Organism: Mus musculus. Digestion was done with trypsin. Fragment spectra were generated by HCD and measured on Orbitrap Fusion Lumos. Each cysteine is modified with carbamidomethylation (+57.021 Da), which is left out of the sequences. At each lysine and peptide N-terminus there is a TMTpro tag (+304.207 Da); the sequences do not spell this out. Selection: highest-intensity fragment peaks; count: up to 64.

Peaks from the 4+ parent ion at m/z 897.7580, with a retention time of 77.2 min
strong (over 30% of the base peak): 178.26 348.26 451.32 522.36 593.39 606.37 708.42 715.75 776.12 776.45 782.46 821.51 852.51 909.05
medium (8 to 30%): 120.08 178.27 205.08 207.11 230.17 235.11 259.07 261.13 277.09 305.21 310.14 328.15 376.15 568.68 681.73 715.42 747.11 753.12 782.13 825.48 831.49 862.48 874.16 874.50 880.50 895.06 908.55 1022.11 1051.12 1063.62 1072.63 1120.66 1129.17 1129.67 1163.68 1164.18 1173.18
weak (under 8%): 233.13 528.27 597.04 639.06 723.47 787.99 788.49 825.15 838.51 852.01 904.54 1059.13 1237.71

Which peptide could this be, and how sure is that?
FKKEEEIPETISFEM[Oxidation]LDAAK
How sure: 99%
Competing matches: none in contention

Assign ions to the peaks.
909.05 b7(2+)
451.32 y1
522.36 y2
708.42 y4
593.39 y3
852.51 b6(2+)
715.75 b10(3+) isotope
606.37 b7(3+)
821.51 y5
715.42 b10(3+)
1164.18 b12-NH3(2+)
874.50 b14(3+) isotope
1072.63 b10(2+)
120.08 immonium F
1022.11 b9(2+)
305.21 tag ion
681.73 b9(3+)
1129.67 b11(2+) isotope
277.09 int(EM[Oxidation])
568.68 b6(3+)
259.07 int(EM[Oxidation]-H2O)
874.16 b14(3+)
753.12 b11(3+)
1063.62 b10-H2O(2+)
782.13 b12(3+)
1163.68 b12-H2O(2+)
328.15 int(PET)
207.11 int(SF-CO)
261.13 int(M[Oxidation]L)
1120.66 b11-NH3(2+)
235.11 int(SF)
376.15 int(M[Oxidation]LD)
1129.17 b11(2+)
310.14 int(PET-H2O)
233.13 int(M[Oxidation]L-CO)
788.49 b5(2+) isotope
723.47 b4(2+)
904.54 y6-CH4SO
787.99 b5(2+)
1237.71 b13-NH3(2+)
528.27 int(PETIS)

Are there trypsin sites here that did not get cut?
After K2 and K3; 2 in total.

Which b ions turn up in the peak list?
b4, b5, b6, b7, b9, b10, b11, b12 and b14.